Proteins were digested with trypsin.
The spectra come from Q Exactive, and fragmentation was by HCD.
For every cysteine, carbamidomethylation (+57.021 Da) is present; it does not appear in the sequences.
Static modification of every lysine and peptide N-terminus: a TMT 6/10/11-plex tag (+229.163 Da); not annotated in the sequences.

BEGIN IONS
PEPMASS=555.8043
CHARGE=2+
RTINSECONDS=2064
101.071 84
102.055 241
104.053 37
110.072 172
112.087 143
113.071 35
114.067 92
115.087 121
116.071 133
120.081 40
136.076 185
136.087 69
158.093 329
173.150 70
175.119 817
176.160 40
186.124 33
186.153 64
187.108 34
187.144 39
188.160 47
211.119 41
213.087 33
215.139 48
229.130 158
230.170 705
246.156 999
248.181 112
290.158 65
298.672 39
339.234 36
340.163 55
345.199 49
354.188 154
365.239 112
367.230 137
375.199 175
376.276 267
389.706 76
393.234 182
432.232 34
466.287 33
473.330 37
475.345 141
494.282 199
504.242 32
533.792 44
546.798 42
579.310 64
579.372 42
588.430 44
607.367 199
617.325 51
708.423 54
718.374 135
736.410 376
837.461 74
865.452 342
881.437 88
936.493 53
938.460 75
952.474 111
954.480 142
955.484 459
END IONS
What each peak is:
* 102.055 = imm. E
* 112.087 = imm. R-NH3
* 136.076 = imm. Y
* 158.093 = y1-NH3
* 175.119 = y1
* 187.144 = internal-TL-CO
* 215.139 = internal-TL
* 229.130 = y2-NH3
* 230.170 = whole tag
* 246.156 = y2
* 365.239 = a1
* 375.199 = y3
* 393.234 = b1
* 466.287 = a2
* 494.282 = b2
* 504.242 = y4
* 546.798 = prec-H2O++
* 579.372 = a3
* 607.367 = b3
* 617.325 = y5
* 718.374 = y6
* 736.410 = b4
* 837.461 = a5
* 865.452 = b5
* 936.493 = b6
Call: YTLEEAR
Confidence: 0.99
Monoisotopic mass: 1109.5920 Da
Share of listed intensity explained: 62%
Cleavages seen: 6 of 6
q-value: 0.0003
Neutral mass: 1109.594 Da
Stretches of unproven order: none